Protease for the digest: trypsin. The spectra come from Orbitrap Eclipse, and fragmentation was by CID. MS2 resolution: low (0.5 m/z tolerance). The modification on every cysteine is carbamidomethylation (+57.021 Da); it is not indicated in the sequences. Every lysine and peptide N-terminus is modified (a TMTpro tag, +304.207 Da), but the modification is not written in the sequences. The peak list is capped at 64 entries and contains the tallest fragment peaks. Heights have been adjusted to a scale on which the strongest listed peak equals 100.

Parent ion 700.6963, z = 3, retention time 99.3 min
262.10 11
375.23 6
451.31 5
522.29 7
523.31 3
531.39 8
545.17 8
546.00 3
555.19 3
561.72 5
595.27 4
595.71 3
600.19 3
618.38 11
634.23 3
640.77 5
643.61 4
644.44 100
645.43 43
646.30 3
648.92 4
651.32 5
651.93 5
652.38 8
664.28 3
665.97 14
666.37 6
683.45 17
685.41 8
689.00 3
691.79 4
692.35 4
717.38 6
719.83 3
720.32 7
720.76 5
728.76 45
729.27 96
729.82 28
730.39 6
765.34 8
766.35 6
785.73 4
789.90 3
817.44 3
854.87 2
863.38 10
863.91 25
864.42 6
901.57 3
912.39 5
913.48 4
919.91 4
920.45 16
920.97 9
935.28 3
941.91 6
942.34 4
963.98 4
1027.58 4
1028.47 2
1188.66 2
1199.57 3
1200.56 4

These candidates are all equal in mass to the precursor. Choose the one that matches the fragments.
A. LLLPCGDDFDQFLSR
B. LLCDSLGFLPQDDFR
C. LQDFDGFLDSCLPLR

A
b and y ions with a match: 14 for A, 3 for B and 2 for C.

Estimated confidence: very strong, 99%
Labelled peaks: 644.44 -> b(3)+, 729.27 -> y(12)++, 645.43 -> b(3)+ M+1, 863.91 -> b(12)++, 920.45 -> b(13)++, 262.10 -> y(2)+, 765.34 -> y(6)+, 531.39 -> b(2)+, 522.29 -> y(4)+, 375.23 -> y(3)+, 912.39 -> y(7)+, 1027.58 -> y(8)+, 913.48 -> y(7)+ M+1, 1199.57 -> y(10)+, 901.57 -> b(5)+, 789.90 -> b(11)++, 1188.66 -> b(8)+, 1028.47 -> y(8)+ M+1